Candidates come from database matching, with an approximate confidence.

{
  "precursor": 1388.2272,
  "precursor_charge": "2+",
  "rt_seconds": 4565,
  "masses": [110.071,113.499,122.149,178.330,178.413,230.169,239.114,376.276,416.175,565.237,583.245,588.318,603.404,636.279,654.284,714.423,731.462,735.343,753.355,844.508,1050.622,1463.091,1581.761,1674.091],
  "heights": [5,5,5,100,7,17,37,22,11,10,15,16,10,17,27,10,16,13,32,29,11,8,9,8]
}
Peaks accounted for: 110.071 imm. H; 230.169 whole tag; 239.114 b2; 376.276 y1; 416.175 int. TQDA; 565.237 b5-H2O; 583.245 b5; 603.404 y3; 636.279 b6-H2O; 654.284 b6; 731.462 y4; 735.343 b7-H2O; 753.355 b7; 1050.622 y7
Call: THTQDAVPLTLGQEFSGYVQQVK(+229.16) (very likely)
Mods: a TMT 6/10/11-plex tag on K23
Elemental formula: C121[13C]4H196N31[15N]O39
Theoretical neutral mass: 2774.4442 Da
Intensity explained: 55%
Cleavages seen: 8 of 22
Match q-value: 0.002
From protein: Fumarate hydratase, mitochondrial (FH, P07954)
Residues: 234-256
Stretches of unproven order: T1-H2, T3-D5, P8-S16, G17-V19, Q21-V22

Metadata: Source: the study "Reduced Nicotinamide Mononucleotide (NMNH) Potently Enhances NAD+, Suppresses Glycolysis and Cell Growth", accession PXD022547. Origin (species): Homo sapiens. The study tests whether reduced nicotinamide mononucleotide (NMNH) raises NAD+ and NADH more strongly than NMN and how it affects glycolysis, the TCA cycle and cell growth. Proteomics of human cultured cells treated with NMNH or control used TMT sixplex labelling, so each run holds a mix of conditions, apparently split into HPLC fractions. The proteins underwent trypsin digestion. These are HCD spectra acquired on Orbitrap Fusion Lumos.